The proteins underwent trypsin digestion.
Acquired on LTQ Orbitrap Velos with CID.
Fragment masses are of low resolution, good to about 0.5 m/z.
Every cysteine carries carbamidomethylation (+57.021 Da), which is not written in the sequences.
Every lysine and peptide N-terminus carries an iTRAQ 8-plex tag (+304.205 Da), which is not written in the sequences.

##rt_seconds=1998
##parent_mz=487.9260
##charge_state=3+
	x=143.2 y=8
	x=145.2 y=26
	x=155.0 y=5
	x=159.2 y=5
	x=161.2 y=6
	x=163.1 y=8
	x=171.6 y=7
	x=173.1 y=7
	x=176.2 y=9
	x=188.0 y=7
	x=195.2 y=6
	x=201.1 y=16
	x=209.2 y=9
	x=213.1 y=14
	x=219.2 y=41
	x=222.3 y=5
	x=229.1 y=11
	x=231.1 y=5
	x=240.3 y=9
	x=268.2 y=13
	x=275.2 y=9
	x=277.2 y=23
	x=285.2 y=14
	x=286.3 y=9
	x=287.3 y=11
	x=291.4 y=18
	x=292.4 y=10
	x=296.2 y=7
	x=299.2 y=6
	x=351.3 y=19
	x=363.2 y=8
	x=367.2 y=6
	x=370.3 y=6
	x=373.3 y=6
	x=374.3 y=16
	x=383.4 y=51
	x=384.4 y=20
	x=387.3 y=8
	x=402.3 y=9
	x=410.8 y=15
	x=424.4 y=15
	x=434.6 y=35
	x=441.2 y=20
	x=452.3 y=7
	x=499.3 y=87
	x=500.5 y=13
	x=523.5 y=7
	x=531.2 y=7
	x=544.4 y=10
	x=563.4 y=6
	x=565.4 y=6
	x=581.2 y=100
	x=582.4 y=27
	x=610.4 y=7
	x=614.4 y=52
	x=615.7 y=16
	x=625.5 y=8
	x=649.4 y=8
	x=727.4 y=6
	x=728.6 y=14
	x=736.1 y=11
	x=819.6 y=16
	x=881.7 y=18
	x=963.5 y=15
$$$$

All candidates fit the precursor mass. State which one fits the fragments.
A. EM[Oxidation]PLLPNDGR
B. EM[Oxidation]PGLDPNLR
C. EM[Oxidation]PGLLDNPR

The peptide is EM[Oxidation]PGLDPNLR (B).

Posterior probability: 0.99
Peak identities:
581.2	b2
499.3	y4
614.4	y5
434.6	b1
441.2	y8^2
881.7	y8
963.5	b6
500.5	y4 iso1
402.3	y3
727.4	y6
563.4	b2-H2O